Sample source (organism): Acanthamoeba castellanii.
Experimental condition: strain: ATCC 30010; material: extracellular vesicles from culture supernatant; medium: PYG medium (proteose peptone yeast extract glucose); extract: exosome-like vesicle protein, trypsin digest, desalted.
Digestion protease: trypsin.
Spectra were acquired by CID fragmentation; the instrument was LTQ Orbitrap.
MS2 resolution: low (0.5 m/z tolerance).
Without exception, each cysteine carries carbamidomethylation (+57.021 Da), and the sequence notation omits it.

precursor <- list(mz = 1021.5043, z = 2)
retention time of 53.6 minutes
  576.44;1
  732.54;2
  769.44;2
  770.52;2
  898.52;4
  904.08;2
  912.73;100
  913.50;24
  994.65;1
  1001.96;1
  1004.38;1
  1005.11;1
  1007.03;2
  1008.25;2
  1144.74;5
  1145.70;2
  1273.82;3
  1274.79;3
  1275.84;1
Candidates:
1. FAPPQEVEPWEGVLNSSR 90%
Monoisotopic mass: 2040.9905 Da
Cleavages seen: 5 of 17
Taxon: Acanthamoeba castellanii
Matched peaks:
  576.44;1 y5
  732.54;2 y7
  769.44;2 ?
  770.52;2 ?
  898.52;4 b8
  904.08;2 ?
  912.73;100 y16++
  913.50;24 ?
  994.65;1 ?
  1001.96;1 ?
  1004.38;1 ?
  1005.11;1 ?
  1007.03;2 ?
  1008.25;2 ?
  1144.74;5 y10
  1145.70;2 y10 isotope
  1273.82;3 y11
  1274.79;3 ?
  1275.84;1 ?